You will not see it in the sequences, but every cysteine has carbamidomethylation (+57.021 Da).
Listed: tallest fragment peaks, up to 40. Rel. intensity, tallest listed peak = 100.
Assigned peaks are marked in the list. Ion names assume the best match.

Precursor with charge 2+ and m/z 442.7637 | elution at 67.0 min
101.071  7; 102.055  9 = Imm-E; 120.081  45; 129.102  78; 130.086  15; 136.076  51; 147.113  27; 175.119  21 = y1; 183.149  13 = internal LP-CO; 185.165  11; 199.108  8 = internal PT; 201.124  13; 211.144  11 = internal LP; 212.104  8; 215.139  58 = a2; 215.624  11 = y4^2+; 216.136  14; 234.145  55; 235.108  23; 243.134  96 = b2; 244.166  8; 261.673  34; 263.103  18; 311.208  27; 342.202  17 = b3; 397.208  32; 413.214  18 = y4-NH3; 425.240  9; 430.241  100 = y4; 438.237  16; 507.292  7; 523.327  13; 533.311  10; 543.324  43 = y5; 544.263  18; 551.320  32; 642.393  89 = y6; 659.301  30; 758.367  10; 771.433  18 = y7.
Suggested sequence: LEVLPTGR
Probability: 0.99
Mods: none
Chemical formula: C39H69N11O12
Monoisotopic mass: 883.5127 Da
Explained intensity: 46%
Bonds covered: 5 of 7
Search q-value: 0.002
Protein: 2,4-dienoyl-CoA reductase, mitochondrial (DPMN_170479, A0A9D4DZC3)
Measured neutral mass: 883.513 Da
Termini: one end was not made by the enzyme

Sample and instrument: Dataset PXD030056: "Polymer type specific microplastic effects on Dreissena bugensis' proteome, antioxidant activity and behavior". Sample: Dreissena rostriformis bugensis. The sample: material: digestive gland. Enzyme used for proteolysis: trypsin. The spectra were recorded on Q Exactive HF-X.